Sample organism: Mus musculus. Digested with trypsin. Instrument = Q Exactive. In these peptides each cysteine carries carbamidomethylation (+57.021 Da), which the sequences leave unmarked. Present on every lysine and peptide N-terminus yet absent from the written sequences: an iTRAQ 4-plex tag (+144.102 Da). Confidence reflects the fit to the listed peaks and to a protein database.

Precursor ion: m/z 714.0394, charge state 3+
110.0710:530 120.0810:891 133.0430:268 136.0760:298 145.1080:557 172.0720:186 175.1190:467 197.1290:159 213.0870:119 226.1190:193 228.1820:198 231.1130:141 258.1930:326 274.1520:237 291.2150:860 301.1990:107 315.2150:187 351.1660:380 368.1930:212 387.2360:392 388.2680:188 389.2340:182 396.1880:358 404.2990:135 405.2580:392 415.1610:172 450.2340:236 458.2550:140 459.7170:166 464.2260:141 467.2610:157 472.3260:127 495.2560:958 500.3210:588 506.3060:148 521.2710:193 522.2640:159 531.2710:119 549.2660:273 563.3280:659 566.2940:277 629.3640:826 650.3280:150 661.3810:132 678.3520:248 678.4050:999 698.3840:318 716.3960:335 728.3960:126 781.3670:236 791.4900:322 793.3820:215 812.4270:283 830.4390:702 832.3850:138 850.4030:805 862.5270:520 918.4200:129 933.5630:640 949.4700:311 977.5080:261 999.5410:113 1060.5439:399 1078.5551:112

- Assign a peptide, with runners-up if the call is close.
  ELLESNFTLVGDDGTNK (high, 99%)

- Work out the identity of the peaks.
  - imm F, 120.08
- y1, 291.22
- b4, 629.36
- y7, 850.40
- b6, 830.44
- y4, 563.33
- b3, 500.32
- tag ion, 145.11
- b8-H2O, 1060.54
- b2, 387.24
- y2, 405.26
- b5, 716.40
- b5-H2O, 698.38
- y8, 949.47
- b6-H2O, 812.43
- b7, 977.51
- y5, 678.35
- b1, 274.15
- y6, 793.38
- y3, 506.31
- y7-H2O, 832.39
- a3, 472.33
- b8, 1078.56

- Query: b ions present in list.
  b1, b2, b3, b4, b5, b6, b7 and b8.

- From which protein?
  PAT complex subunit CCDC47 (Ccdc47, Q9D024), residues 173 to 189.

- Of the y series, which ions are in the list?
  y1, y2, y3, y4, y5, y6, y7 and y8.